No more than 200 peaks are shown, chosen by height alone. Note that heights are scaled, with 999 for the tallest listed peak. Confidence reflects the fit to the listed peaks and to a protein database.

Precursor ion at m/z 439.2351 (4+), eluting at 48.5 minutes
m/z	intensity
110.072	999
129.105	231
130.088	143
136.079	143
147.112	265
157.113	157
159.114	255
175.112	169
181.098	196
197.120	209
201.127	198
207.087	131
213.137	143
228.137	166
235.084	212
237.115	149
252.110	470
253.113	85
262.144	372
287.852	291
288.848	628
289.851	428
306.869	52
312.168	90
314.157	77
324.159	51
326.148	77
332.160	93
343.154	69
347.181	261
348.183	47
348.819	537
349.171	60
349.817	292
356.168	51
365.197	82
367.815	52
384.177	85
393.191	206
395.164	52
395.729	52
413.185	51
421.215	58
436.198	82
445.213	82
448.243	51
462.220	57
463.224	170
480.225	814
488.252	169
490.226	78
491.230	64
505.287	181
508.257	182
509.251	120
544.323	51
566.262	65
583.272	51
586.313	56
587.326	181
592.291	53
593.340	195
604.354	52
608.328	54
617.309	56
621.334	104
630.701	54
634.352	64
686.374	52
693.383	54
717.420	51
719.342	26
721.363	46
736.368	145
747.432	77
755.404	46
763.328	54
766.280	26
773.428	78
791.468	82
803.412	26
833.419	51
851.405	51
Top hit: RTYSLDDISVVSSRR - 90%
PTMs: none
Error: -0.3 ppm
Share of listed intensity explained: 13%
Cleavages seen: 8 of 14
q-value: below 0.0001
Taxon: Corynebacterium glutamicum
Neutral mass: 1752.911 Da
Peaks accounted for: 136.079 = Imm-Y | 395.729 = y7++ | 421.215 = b3 | 488.252 = y4-NH3 | 505.287 = y4 | 508.257 = b4 | 587.326 = y5-NH3 | 593.340 = a5 | 604.354 = y5 | 621.334 = b5 | 719.342 = b6-NH3 | 736.368 = b6 | 773.428 = y7-NH3 | 851.405 = b7

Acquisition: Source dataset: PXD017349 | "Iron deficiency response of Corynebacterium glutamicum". Sample origin: Corynebacterium glutamicum ATCC 13032. Experimental condition: strain: ATCC 13032; genotype: wild type; material: cells; medium: glucose minimal medium; time: late exponential phase; treatment: regular iron; dose: 36 µM iron. Proteolytic enzyme: trypsin. For these measurements the instrument was TripleTOF 6600.